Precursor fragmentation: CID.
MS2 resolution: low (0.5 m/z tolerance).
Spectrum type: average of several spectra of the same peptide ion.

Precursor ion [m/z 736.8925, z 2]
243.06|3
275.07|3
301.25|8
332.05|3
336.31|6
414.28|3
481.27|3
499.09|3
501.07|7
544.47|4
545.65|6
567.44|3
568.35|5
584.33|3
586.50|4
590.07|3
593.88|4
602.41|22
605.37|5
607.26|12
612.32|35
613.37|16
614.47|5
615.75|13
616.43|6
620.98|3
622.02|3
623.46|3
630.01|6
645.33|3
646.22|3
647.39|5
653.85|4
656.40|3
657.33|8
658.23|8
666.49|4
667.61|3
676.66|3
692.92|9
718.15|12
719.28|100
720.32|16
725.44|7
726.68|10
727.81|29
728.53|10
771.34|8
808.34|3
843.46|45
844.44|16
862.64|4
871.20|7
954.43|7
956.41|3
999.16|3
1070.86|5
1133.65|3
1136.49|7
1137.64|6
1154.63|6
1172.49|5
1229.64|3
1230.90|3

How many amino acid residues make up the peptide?
13 residues.

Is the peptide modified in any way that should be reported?
Yes, it carries carbamidomethylation on C3.

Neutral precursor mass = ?
First m/z − 1.00728, then × 2: 1471.770 Da.

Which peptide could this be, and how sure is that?
EIC[Carbamidomethyl]NILQTSLGPK
Confidence in the match: 99%

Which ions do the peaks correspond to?
m/z 843.46: y8
m/z 612.32: b5-H2O
m/z 727.81: prec-H2O 2+
m/z 602.41: y6
m/z 844.44: y8 13C
m/z 615.75: y11 2+
m/z 301.25: y3
m/z 725.44: b6-H2O
m/z 954.43: b8-H2O
m/z 1154.63: b10-H2O
m/z 1172.49: b10
m/z 499.09: b4-H2O
m/z 414.28: y4
m/z 1229.64: b11
m/z 584.33: y6-H2O
m/z 956.41: y9
m/z 243.06: b2

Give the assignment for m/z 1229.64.
At m/z 1229.64 the ion is b11, which denotes the first 11 residues (EICNILQTSLG), charge 1+.

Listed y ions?
y3, y4, y6, y8, y9 and y11.

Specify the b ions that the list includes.
b2, b10 and b11.